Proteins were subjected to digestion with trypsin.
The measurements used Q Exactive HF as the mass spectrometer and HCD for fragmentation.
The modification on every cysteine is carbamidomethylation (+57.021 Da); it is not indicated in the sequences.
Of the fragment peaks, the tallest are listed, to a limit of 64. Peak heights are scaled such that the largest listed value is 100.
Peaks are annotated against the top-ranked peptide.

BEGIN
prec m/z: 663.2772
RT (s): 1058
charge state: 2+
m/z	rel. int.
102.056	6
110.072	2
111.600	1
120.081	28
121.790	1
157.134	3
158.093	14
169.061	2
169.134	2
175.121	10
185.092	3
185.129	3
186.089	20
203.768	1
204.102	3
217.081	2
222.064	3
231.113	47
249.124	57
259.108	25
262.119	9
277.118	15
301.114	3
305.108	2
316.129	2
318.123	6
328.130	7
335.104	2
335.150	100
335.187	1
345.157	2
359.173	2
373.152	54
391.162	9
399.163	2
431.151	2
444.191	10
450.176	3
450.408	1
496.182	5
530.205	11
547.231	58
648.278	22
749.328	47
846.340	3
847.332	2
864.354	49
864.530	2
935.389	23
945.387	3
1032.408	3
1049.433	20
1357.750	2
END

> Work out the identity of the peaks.
  102.056 a1
  120.081 F immonium
  158.093 y1-NH3
  175.121 y1
  186.089 internal NA
  217.081 internal DT
  249.124 a2
  259.108 b2-H2O
  262.119 internal FN
  277.118 b2
  301.114 internal NAD
  316.129 y5-NH3^2
  318.123 y2-NH3
  335.150 y2
  373.152 b3-H2O
  391.162 b3
  444.191 b4-H2O
  450.176 y3
  530.205 y4-NH3
  547.231 y4
  648.278 y5
  749.328 y6
  846.340 y7-H2O
  847.332 y7-NH3
  864.354 y7
  935.389 y8
  1032.408 y9-NH3
  1049.433 y9

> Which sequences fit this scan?
EFNADTTPDCR
Confidence: 0.99

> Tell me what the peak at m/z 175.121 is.
m/z 175.121 is assigned as y1, that is, the last residue (R), charge 1+.

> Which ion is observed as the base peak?
The peak at m/z 335.150 is y2: the last 2 residues (CR), charge 1+.